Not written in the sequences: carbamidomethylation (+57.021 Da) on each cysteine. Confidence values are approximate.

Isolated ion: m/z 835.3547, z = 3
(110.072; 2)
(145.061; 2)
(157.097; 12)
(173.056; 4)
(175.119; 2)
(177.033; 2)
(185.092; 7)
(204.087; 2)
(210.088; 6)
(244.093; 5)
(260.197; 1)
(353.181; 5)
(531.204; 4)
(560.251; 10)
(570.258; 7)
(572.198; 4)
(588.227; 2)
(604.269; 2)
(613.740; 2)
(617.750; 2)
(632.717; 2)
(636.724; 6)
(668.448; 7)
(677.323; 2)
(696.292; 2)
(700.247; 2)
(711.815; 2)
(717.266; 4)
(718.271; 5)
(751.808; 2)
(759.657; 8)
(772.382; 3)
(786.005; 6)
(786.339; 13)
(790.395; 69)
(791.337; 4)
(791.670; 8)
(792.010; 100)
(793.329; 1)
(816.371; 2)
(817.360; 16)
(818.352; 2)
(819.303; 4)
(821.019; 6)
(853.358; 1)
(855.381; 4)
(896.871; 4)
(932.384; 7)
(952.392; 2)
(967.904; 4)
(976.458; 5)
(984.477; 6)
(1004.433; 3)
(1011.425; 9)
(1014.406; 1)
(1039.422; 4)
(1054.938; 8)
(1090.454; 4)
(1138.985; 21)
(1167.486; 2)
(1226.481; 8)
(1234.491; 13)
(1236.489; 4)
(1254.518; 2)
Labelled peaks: 175.119 y1 +R | 952.392 y9 | 1039.422 y10 +S | 1167.486 y11 +Q | 1254.518 y12 +S | 696.292 y13 2+ +H | 853.358 y16 2+ +ADQ | 896.871 y17 2+ +S | 932.384 y18 2+ +A | 967.904 y19 2+ +A | 1011.425 y20 2+ +S | 1054.938 y21 2+ +S | 1090.454 y22 2+ +A | 1138.985 y23 2+ +P | 759.657 y23 3+ | 792.010 y24 3+ +P | 570.258 b6 | 1236.489 y12-H2O | 751.808 y14-NH3 2+ | 210.088 b2-H2O | 110.072 imm. H
Candidate: [+43.0058]-SPPASSAASADQHSQSGSSSDNTER 99%
Molecular formula: C95H150N34O46; Theoretical neutral mass: 2503.0443 Da; Bond coverage: 15 of 24; Organism: Homo sapiens; Precursor neutral mass: 2503.042 Da; Order taken from the database: A10-Q12, G17-E24

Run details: The sample comes from Homo sapiens. Recorded for this sample: material: cells; strain: 143B.TK- and its rho0 derivative (mixed); method: SILAC labelling, Q Exactive; silac mix: rho0 cells versus parental 143B.TK- cells. Proteins were subjected to digestion with trypsin. For these spectra the fragmentation method was HCD.